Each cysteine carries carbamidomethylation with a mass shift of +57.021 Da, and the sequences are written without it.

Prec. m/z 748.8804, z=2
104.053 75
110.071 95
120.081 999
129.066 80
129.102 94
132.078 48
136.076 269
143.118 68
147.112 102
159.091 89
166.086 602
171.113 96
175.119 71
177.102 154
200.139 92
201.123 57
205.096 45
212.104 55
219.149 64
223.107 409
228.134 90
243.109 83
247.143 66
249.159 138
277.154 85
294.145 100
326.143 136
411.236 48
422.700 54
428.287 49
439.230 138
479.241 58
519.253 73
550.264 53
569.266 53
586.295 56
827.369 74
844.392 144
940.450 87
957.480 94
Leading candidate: LYNQPNNLFVAGF, probability 99%
Modified residues: none | Molecular formula: C71H101N17O19 | Calculated monoisotopic mass: 1495.7460 Da | Precursor mass error: +0.2 ppm | Intensity explained: 76% | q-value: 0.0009 | Measured neutral mass: 1495.746 Da | Residues whose order the peaks leave open: L1-Y2, N3-Q4, P5-N7, F9-V10
Identified fragments:
- immonium F, 120.081
- int AG, 129.066
- immonium Y, 136.076
- int VA-CO, 143.118
- y(1), 166.086
- int VA, 171.113
- int NL-CO, 200.139
- y(2)-H2O, 205.096
- int PN, 212.104
- int FV-CO, 219.149
- y(2), 223.107
- int NL, 228.134
- int NQ, 243.109
- int FV, 247.143
- a(2), 249.159
- b(2), 277.154
- y(3), 294.145
- int PNNL, 439.230
- b(4), 519.253
- int PNNLF, 586.295
- b(7)-NH3, 827.369
- b(7), 844.392
- b(8)-NH3, 940.450
- b(8), 957.480

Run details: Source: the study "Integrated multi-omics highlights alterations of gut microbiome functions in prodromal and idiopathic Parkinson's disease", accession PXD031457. Fecal proteins reduced (DTT), alkylated (iodoacetamide), SP3 bead clean-up, trypsin digestion, two peptide elution fractions; nanoLC on Acclaim PepMap C18 coupled via TriVersa NanoMate to Q Exactive HF, full MS 350-1550 m/z at 120,000 resolution, label-free. The peptides result from digestion with trypsin. Instrument | Q Exactive HF.